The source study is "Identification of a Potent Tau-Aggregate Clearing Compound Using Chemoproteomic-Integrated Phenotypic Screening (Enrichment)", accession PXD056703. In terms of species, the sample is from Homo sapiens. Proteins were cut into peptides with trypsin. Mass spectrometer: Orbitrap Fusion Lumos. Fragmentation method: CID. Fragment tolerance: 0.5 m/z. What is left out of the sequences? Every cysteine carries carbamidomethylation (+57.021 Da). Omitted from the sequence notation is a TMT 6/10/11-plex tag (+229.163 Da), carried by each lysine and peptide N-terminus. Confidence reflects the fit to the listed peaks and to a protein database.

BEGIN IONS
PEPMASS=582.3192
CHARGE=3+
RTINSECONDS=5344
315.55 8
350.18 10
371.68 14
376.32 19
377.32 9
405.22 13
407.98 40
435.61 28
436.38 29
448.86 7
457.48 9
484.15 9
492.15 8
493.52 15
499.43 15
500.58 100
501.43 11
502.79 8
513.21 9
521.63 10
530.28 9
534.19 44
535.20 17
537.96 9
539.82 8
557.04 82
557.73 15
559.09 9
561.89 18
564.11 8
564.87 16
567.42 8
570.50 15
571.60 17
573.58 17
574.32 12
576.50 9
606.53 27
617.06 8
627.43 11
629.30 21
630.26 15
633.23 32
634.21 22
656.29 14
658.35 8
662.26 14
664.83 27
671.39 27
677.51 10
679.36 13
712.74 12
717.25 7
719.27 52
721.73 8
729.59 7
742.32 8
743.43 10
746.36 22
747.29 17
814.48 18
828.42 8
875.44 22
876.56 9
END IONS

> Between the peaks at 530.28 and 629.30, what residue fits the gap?
A difference of 99.02 is observed; it matches valine (V), residue mass 99.07.

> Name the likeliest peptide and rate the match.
{"HYVLQELVETER": 0.99}

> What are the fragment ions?
405.22 is y3; 534.19 is y4; 633.23 is y5; 746.36 is y6; 875.44 is y7; 530.28 is b2; 629.30 is b3; 742.32 is b4; 371.68 is b4^2; 500.58 is b6^2; 557.04 is b7^2; 606.53 is b8^2; 535.20 is y4+i; 876.56 is y7+i

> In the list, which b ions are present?
b2, b3, b4, b6, b7 and b8.

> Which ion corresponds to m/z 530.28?
That's b2 at m/z 530.28, in other words the first 2 residues (HY), charge 1+.

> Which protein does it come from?
Triple functional domain protein (TRIO, O75962), residues 1971 to 1982.